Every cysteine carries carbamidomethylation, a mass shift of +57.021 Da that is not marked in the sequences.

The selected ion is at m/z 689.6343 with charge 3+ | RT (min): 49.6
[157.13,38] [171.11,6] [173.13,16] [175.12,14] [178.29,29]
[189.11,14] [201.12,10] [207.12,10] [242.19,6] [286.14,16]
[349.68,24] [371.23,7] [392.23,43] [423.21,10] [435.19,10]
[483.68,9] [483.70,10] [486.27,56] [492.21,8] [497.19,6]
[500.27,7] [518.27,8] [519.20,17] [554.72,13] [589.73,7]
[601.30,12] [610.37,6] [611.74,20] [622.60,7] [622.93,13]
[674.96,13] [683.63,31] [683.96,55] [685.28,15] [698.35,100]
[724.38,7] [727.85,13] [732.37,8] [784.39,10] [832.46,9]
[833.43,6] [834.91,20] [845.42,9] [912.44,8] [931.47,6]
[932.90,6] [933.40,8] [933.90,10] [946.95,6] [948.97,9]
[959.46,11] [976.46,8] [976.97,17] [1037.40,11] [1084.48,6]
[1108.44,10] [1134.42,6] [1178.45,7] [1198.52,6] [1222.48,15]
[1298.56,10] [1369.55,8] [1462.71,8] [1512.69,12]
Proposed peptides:
* TVTHMQDEAANFPDPVDR and an aluminium ion in place of three protons (+23.958 Da), position not fixed by the fragments (prob. 0.90)
Organism: Escherichia coli
Explained peaks: 173.13 = a2; 175.12 = y1; 201.12 = b2; 349.68 = y6^2; 423.21 = y7^2; 483.68 = b8^2; 486.27 = y4; 519.20 = b9^2; 554.72 = b10^2; 601.30 = y5; 611.74 = b11^2; 622.93 = y16^3; 683.63 = precursor-H2O^3; 683.96 = precursor-NH3^3; 685.28 = b12^2; 698.35 = y6; 845.42 = y7; 933.90 = y16^2; 959.46 = y8; 1037.40 = b9; 1108.44 = b10; 1222.48 = b11; 1369.55 = b12

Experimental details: The sample under study is from Escherichia coli. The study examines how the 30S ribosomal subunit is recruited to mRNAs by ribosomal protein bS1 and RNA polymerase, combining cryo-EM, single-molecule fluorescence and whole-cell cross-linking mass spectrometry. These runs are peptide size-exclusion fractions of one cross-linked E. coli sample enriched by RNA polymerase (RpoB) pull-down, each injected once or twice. Experimental condition: fraction: peptide SEC fraction 9. Cleaved with trypsin. MS instrument: Orbitrap Fusion Lumos | fragmentation: HCD.